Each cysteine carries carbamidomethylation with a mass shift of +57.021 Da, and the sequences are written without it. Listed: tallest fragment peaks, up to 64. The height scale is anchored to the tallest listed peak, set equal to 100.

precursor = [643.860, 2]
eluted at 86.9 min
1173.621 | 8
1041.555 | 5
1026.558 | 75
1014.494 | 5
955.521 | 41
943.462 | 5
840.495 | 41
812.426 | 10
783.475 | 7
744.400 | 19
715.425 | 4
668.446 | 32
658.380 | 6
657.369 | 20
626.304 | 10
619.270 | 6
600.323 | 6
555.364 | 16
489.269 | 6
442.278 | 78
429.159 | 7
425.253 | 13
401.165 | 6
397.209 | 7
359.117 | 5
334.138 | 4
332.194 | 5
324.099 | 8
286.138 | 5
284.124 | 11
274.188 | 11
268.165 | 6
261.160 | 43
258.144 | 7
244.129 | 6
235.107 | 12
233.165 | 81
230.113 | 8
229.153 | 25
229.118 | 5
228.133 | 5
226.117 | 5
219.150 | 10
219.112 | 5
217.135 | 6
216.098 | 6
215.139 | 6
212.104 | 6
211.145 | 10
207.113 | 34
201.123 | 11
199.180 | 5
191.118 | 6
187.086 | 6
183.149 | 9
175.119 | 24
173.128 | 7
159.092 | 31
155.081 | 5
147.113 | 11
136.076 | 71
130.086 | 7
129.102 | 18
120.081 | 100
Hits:
1. LFADGDLIPLGR 99%
Modifications: none
Formula: C59H95N15O17
Backbone bonds with an ion: 9 of 11
Measured neutral mass: 1285.705 Da
Residues whose order the peaks leave open: P9-G11
Annotated peaks: Imm-F 120.081, y1 175.119, int(IP-CO) 183.149, int(FA-CO) 191.118, int(DL-CO) 201.123, int(IP) 211.145, int(FA) 219.112, int(DL) 229.118, a2 233.165, b2 261.160, int(PLG) 268.165, int(GDL) 286.138, b3 332.194, int(FAD) 334.138, int(ADGD) 359.117, int(DGDL) 401.165, y4-NH3 425.253, y4 442.278, y5 555.364, b6 619.270, y6 668.446, y7 783.475, y8 840.495, y9 955.521, y10 1026.558, y11 1173.621

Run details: Sampled organism(s): Sporothrix sp. Digestion: trypsin. Data were collected with HCD fragmentation on Orbitrap Exploris 480.